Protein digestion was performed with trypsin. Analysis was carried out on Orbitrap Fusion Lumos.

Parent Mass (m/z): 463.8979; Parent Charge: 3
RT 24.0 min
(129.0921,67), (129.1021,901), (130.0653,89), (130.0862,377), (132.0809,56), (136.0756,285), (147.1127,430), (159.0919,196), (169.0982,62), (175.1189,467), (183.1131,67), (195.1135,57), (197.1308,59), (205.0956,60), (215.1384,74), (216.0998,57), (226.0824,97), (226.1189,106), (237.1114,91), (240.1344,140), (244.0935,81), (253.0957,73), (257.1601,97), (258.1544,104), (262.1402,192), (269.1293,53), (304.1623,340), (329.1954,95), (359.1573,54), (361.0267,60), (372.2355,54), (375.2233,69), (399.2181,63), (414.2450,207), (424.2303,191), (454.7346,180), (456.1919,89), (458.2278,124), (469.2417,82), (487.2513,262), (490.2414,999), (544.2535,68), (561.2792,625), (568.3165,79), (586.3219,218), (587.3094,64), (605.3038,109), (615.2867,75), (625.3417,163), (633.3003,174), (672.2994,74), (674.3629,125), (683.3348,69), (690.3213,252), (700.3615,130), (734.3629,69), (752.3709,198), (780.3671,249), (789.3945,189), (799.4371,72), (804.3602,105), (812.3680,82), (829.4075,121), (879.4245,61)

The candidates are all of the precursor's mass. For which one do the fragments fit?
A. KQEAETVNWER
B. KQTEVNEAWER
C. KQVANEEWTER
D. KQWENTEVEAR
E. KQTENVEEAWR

KQTEVNEAWER, candidate B.

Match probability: 0.99
Assigned peaks:
  159.09 imm W
  175.12 y1
  216.10 internal NE-CO
  226.08 internal NE-H2O
  237.11 y3-NH3^2+
  240.13 b2-NH3
  244.09 internal NE
  257.16 b2
  304.16 y2
  359.16 internal QTE
  458.23 internal QTEV
  469.24 b4-H2O
  487.25 b4
  490.24 y3
  544.25 y4-NH3
  561.28 y4
  586.32 b5
  683.33 b6-NH3
  690.32 y5
  700.36 b6
  804.36 y6
  829.41 b7